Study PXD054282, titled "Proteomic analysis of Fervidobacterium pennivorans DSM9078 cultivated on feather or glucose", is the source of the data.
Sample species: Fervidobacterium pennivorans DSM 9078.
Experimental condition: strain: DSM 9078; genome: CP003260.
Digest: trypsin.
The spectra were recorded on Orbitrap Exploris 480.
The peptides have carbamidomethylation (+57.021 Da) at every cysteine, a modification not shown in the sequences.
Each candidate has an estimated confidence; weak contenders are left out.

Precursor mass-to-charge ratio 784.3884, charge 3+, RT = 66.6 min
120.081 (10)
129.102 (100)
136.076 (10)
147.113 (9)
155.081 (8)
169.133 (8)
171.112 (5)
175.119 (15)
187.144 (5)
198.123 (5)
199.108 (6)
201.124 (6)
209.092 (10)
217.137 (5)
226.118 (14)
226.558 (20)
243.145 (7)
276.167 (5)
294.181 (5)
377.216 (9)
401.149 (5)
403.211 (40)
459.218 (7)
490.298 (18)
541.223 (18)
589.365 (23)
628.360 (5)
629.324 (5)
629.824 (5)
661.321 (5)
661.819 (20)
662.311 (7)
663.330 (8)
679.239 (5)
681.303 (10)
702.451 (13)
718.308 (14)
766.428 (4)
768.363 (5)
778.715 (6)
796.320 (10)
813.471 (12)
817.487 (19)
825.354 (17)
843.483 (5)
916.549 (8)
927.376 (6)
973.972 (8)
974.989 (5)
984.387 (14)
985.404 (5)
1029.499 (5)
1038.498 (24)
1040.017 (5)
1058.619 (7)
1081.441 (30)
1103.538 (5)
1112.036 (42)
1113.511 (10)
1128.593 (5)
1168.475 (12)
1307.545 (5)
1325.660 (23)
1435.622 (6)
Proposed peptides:
  KFEAEREEFN(-17.03)GDVDIVLTTR, 0.65
Fragment ions: y1 (175.119); y3 (377.216); y4 (490.298); y5 (589.365); y6 (702.451); y7 (817.487); y8 (916.549); y17^2 (973.972); y19^2 (1112.036); b2 (276.167); b12 (1435.622); b12^2 (718.308); b14^2 (825.354); b18^2 (1038.498); y19-NH3^2 (1103.538); b4-NH3 (459.218); b18-H2O^2 (1029.499); precursor-NH3^3 (778.715); Imm-F (120.081)